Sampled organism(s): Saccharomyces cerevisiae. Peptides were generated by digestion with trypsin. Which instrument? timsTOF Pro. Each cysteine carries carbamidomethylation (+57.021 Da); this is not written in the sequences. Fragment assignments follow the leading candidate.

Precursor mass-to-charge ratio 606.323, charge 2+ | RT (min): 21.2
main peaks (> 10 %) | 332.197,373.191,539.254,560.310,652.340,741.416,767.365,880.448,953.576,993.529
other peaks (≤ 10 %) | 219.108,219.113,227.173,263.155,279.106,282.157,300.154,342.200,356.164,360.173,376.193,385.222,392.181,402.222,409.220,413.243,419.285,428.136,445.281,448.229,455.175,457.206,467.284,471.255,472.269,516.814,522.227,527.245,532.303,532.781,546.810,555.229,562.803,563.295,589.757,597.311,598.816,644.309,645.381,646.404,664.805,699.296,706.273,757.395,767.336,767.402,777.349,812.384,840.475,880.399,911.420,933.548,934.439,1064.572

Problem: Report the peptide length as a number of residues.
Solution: Its length is 10 residues.

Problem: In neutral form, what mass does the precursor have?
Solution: Applying (m/z − 1.00728) × 2 yields 1210.631 Da.

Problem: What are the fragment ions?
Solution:
- y6+, 767.365
- y7+, 880.448
- y4+, 539.254
- y5+, 652.340
- b3+, 332.197
- y8+, 993.529
- b5+, 560.310
- b2+, 219.113
- y4-NH3+, 522.227
- y3+, 376.193
- internal-IL, 227.173
- b4+, 445.281
- internal-DIY, 392.181
- y9++, 532.781
- y9+, 1064.572
- precursor-H2O++, 597.311
- internal-ILD, 342.200

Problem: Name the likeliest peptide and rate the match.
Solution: FAILDIYNSR
Reliability: 0.99

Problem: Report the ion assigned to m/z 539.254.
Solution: The ion y4+ accounts for m/z 539.254: the last 4 residues (YNSR), charge 1+.

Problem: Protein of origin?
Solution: SAGA complex subunit ADA2 (ADA2, Q02336), residues 202 to 211.

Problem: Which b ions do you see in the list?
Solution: b2, b3, b4 and b5.